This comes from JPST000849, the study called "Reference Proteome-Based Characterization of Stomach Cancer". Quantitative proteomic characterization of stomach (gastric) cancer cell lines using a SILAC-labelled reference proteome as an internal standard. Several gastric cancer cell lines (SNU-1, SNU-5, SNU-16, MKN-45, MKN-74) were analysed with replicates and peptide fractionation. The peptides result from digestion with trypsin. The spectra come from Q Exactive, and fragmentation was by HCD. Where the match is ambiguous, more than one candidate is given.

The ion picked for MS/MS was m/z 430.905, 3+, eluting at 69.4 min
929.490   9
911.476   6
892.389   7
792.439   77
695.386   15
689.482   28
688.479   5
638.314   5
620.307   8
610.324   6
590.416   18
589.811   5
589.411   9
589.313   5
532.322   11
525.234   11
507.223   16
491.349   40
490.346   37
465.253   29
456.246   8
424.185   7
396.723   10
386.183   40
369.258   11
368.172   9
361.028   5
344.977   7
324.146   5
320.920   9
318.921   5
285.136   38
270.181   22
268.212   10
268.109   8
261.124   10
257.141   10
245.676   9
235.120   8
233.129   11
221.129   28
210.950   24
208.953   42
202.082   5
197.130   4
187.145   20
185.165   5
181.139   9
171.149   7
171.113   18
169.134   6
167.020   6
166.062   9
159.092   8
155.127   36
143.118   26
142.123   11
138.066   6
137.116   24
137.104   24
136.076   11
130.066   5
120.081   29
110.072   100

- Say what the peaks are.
  155.13 = y1, 268.21 = y2, 369.26 = y3, 532.32 = y4, 695.39 = y5, 792.44 = y6, 396.72 = y6^2, 929.49 = y7, 465.25 = y7^2, 589.31 = y9^2, 137.12 = y1-H2O, 456.25 = y7-H2O^2, 197.13 = b2-H2O, 187.15 = a2, 368.17 = internal-TFH-H2O, 386.18 = internal-TFH, 424.19 = internal-PYY, 525.23 = internal-PYYT, 110.07 = H immonium, 120.08 = F immonium, 136.08 = Y immonium, 589.81 = y9^2+i

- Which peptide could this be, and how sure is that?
  ITFHPYYTIK[+8.0142]
P(correct): 99%
Close rivals: none found

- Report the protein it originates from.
  Cytochrome b (MT-CYB, P00156), residues 218 to 227.